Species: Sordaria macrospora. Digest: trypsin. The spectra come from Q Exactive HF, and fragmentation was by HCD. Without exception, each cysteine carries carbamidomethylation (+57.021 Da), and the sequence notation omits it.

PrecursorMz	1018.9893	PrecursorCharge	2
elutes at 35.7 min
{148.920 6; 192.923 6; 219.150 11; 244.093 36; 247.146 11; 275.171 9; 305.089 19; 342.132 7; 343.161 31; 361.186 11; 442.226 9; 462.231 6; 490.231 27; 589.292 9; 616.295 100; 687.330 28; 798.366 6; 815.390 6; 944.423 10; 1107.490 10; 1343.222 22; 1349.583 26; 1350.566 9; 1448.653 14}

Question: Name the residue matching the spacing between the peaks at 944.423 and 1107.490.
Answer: Spacing 163.067 -> tyrosine (Y), residue mass 163.063.

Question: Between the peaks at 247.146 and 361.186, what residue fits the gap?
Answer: The residue mass of asparagine (N) is 114.043, which matches the gap of 114.040.

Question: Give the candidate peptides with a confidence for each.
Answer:
  FVNEVVNQYEQAPEDQK [secure, 99%]

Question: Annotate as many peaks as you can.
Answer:
y5: 616.295
internal NE: 244.093
internal VNE: 343.161
y6: 687.330
b4: 490.231
y11: 1349.583
y12: 1448.653
b3: 361.186
a2: 219.150
b2: 247.146
y8: 944.423
y9: 1107.490
b5: 589.292
internal VNEV: 442.226
y2: 275.171
y7-NH3: 798.366
y7: 815.390
a4: 462.231

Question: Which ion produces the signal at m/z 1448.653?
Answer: Peak at m/z 1448.653, assigned y12: the last 12 residues (VNQYEQAPEDQK), charge 1+.